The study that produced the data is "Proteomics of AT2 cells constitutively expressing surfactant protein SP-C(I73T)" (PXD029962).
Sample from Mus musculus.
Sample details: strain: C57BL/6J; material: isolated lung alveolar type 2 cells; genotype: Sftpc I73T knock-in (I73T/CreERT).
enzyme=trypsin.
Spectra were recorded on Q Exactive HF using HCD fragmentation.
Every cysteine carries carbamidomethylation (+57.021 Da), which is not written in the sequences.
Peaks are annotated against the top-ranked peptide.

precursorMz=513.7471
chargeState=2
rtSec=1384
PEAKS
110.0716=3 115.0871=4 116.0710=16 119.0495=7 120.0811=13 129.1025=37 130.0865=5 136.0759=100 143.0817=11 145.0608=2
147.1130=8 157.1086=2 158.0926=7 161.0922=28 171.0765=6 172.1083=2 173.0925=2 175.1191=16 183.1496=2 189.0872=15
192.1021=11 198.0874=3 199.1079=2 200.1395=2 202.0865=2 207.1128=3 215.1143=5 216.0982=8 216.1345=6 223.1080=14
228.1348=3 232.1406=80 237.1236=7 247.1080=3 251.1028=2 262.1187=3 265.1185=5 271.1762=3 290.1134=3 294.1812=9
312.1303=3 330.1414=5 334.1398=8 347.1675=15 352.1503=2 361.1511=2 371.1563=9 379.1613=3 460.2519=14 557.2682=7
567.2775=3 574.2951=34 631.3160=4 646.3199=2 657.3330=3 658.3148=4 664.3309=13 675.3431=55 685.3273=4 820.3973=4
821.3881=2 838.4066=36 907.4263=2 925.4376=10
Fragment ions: 175.12 (y1); 232.14 (y2); 347.17 (y3); 460.25 (y4); 574.30 (y5); 675.34 (y6); 838.41 (y7); 925.44 (y8); 189.09 (b2); 352.15 (b3); 157.11 (y1-H2O); 158.09 (y1-NH3); 215.11 (y2-NH3); 330.14 (y3-NH3); 557.27 (y5-NH3); 657.33 (y6-H2O); 658.31 (y6-NH3); 820.40 (y7-H2O); 907.43 (y8-H2O); 171.08 (b2-H2O); 334.14 (b3-H2O); 161.09 (a2); 198.09 (internal-TN-H2O); 200.14 (internal-NL-CO); 216.10 (internal-TN); 223.11 (internal-SY-CO); 228.13 (internal-NL); 237.12 (internal-YT-CO); 247.11 (internal-YT-H2O); 251.10 (internal-SY); 265.12 (internal-YT); 361.15 (internal-YTN-H2O); 379.16 (internal-YTN); 136.08 (immonium Y)
Candidates:
#1 TSYTNLDGR, secure
Mods: none | Chemical formula: C42H67N13O17 | Explained intensity: 72% | From protein: 5-hydroxyisourate hydrolase (Urah, Q9CRB3) | Taxon: Mus musculus | Neutral mass: 1025.480 Da